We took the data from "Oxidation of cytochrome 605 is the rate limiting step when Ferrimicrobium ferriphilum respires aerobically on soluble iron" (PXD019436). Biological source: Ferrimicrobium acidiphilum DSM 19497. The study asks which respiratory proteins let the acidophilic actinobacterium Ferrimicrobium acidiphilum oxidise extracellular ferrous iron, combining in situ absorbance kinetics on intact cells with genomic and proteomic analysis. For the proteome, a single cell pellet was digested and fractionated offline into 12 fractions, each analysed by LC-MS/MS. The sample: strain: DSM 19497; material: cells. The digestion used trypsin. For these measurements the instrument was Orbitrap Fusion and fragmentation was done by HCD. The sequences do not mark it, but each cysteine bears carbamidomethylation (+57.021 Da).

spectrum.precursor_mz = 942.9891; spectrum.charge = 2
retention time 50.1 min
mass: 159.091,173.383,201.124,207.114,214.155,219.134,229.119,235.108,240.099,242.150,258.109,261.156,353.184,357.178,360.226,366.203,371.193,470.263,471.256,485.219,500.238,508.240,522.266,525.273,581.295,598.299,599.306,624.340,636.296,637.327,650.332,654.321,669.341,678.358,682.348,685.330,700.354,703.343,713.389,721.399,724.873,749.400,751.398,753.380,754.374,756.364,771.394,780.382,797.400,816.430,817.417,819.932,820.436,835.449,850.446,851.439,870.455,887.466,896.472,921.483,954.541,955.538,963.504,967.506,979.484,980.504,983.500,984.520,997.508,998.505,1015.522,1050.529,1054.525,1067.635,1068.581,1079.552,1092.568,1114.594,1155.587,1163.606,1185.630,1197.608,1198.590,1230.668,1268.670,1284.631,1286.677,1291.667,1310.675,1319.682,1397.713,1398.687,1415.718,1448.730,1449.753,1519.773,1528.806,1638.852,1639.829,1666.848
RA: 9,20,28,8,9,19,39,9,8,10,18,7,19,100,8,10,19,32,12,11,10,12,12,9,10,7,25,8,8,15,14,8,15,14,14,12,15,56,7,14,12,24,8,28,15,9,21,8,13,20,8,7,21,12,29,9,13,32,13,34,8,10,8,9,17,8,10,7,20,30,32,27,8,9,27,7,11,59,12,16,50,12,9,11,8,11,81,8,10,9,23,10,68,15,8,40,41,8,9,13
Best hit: VEQLETAVQALHEAFSL
Match confidence: near certain, 99%
Formula: C84H133N21O28
Theoretical neutral mass: 1883.9629 Da
Error: +0.4 ppm
Matched intensity: 61%
Backbone bonds with an ion: 13 of 16
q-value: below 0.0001
Species: Ferrimicrobium acidiphilum
Assignments: 219.134: y2; 366.203: y3; 703.343: y6; 816.430: y7; 887.466: y8; 1015.522: y9; 1114.594: y10; 1185.630: y11; 1286.677: y12; 1415.718: y13; 1528.806: y14; 229.119: b2; 357.178: b3; 470.263: b4; 599.306: b5; 700.354: b6; 771.394: b7; 870.455: b8; 1448.730: b13; 724.873: b13²⁺; 1519.773: b14; 1666.848: b15; 685.330: y6-H2O; 997.508: y9-H2O; 1268.670: y12-H2O; 1397.713: y13-H2O; 1398.687: y13-NH3; 1638.852: y15-H2O; 1639.829: y15-NH3; 819.932: y15-H2O²⁺; 581.295: b5-H2O; 682.348: b6-H2O; 753.380: b7-H2O; 980.504: b9-H2O; 201.124: a2; 207.114: internal FS-CO; 214.155: internal QL-CO; 235.108: internal FS; 240.099: internal EQ-H2O; 242.150: internal QL; 258.109: internal EQ; 353.184: internal EQL-H2O; 371.193: internal EQL; 485.219: internal HEAF; 500.238: internal EQLE